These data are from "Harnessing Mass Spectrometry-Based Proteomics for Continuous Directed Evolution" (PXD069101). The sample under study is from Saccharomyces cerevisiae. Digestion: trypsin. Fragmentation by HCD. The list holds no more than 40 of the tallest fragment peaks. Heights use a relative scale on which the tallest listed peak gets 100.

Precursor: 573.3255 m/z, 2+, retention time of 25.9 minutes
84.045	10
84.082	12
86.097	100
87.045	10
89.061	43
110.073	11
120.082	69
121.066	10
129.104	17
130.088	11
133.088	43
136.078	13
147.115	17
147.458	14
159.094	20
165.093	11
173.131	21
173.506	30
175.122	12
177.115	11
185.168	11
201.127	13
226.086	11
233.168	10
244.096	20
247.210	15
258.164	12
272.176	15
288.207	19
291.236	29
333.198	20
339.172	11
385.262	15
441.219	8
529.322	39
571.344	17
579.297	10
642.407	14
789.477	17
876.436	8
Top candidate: ENLFLPVWK
Estimated probability: 0.99
Calculated mass: 1144.6281 Da
Error: +7.3 ppm
Explained intensity: 48%
Bond coverage: 6 of 8
Protein match: Multisite-specific tRNA:(cytosine-C(5))-methyltransferase (NCL1, P38205)
Position in protein: 613-621
Stretches of unproven order: E1-N2, P6-V7
Interpreted peaks: y1 147.115 | y2 333.198 | y4 529.322 | y5 642.407 | y6 789.477 | b2 244.096 | y1-H2O 129.104 | y1-NH3 130.088 | b2-H2O 226.086 | b3-H2O 339.172 | imm E-H2O 84.045 | imm K-NH3 84.082 | imm L/I 86.097 | imm F 120.082 | imm W 159.094